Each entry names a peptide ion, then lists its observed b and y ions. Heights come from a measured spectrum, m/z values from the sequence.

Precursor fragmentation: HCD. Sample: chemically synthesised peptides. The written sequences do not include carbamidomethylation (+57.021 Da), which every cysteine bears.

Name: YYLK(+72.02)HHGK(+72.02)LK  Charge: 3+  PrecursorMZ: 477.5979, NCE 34
147.113 80 y1
260.197 27 y2
327.134 19 b2
327.700 23 y5++
389.200 3 b5++
396.230 52 y6++
460.313 14 y3
496.288 69 y7++
517.334 82 y4
552.830 91 y8++
634.362 77 y9++
640.334 24 b4
654.393 100 y5
791.452 86 y6
991.568 27 y7
1104.652 5 y8

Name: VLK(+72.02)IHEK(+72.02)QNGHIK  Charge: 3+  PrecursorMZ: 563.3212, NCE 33
147.113 17 y1
213.160 12 b2
260.197 10 y2
397.256 5 y3
413.276 9 b3
454.277 5 y4
568.320 7 y5
581.802 58 y9++
638.344 35 y10++
696.379 9 y6
714.883 2 b11++
738.402 100 y11++
794.944 77 y12++
896.495 14 y7
1025.537 25 y8
1162.596 27 y9
1275.680 8 y10
1291.700 2 b10

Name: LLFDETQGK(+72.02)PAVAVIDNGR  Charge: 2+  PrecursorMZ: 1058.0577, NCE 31
175.119 5 y1
227.175 13 b2
232.140 4 y2
346.183 16 y3
374.244 3 b3
461.210 14 y4
489.271 4 b4
574.294 15 y5
601.309 2 b10++
606.341 1 y11++
618.313 7 b5
673.363 11 y6
698.881 1 y13++
719.361 3 b6
744.400 25 y7
771.414 1 b14++
843.468 6 y8
847.420 4 b7
904.441 3 b8
914.505 2 y9
942.491 1 b17++
1011.558 100 y10
1104.557 5 b9
1211.674 5 y11
1268.696 27 y12
1272.647 1 b11
1371.715 1 b12
1396.754 5 y13
1442.753 1 b13
1497.802 6 y14
1541.821 1 b14
1626.845 1 y15
1741.871 1 y16
1888.940 1 y17

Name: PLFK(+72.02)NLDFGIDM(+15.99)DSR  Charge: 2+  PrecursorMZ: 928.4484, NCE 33
175.119 37 y1
211.144 100 b2
262.151 42 y2
358.213 32 b3
377.178 8 y3
524.213 12 y4
558.329 31 b4
639.240 9 y5
672.372 8 b5
785.456 7 b6
809.346 30 y7
900.483 12 b7
956.414 31 y8
1071.441 38 y9
1184.525 23 y10
1298.568 28 y11
1498.684 12 y12
1645.753 11 y13

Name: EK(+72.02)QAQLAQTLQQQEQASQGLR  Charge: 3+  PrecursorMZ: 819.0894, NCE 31
175.119 100 y1
288.203 11 y2
330.166 40 b2
345.224 59 y3
385.706 14 b6++
421.224 13 b7++
444.730 1 y8++
458.225 28 b3
473.283 30 y4
485.254 9 b8++
529.262 20 b4
535.777 21 b9++
560.315 83 y5
572.789 4 y10++
631.352 83 y6
636.818 8 y11++
656.349 4 b11++
693.360 6 y12++
743.884 6 y13++
759.411 79 y7
770.404 45 b6
807.913 1 y14++
841.441 38 b7
843.432 8 y15++
888.453 86 y8
899.974 3 y16++
912.958 1 b15++
969.500 16 b8
991.993 1 b17++
1016.512 72 y9
1070.548 15 b9
1144.571 67 y10
1183.632 2 b10
1272.629 59 y11
1385.713 7 y12
1486.761 8 y13
1567.807 1 b13
1614.819 1 y14
1696.850 1 b14